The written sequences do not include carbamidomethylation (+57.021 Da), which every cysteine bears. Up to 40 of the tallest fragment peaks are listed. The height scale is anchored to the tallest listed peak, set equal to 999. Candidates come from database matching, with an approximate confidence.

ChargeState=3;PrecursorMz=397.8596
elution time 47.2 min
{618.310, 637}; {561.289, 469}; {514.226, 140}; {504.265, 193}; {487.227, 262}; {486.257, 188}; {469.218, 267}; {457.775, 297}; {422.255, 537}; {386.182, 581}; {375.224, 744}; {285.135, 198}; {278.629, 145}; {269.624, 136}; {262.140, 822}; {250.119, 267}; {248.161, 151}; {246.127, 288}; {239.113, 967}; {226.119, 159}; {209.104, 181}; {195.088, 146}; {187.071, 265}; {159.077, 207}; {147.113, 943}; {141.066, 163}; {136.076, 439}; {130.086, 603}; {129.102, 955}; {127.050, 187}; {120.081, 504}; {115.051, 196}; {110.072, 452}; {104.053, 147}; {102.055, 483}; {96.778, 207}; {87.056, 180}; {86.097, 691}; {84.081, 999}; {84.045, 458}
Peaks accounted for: 147.11 y1, 262.14 y2, 375.22 y3, 504.27 y4, 561.29 y5, 618.31 y6, 239.11 b2, 386.18 b3, 487.23 b4, 129.10 y1-H2O, 130.09 y1-NH3, 486.26 y4-H2O, 469.22 b4-H2O, 278.63 b5-H2O 2+, 514.23 b10-H2O 2+, 87.06 int GG-CO, 115.05 int GG, 159.08 int GE-CO, 187.07 int GE, 285.14 int HF, 84.05 immonium E-H2O, 84.08 immonium K-NH3, 86.10 immonium L/I, 102.06 immonium E, 110.07 immonium H, 120.08 immonium F
Top hit: THFTSGGELDK
Match confidence: confident
Elemental formula: C51H78N14O19 | Calculated mass: 1190.5568 Da | Precursor mass error: +0.2 ppm | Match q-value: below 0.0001

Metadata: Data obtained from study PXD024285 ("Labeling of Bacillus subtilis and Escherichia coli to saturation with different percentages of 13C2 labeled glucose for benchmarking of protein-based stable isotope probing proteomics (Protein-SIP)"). The study covers Escherichia coli and Bacillus subtilis subsp. subtilis 6051-HGW. The digest was prepared with trypsin. Mass spectrometer Q Exactive Plus, fragmentation HCD.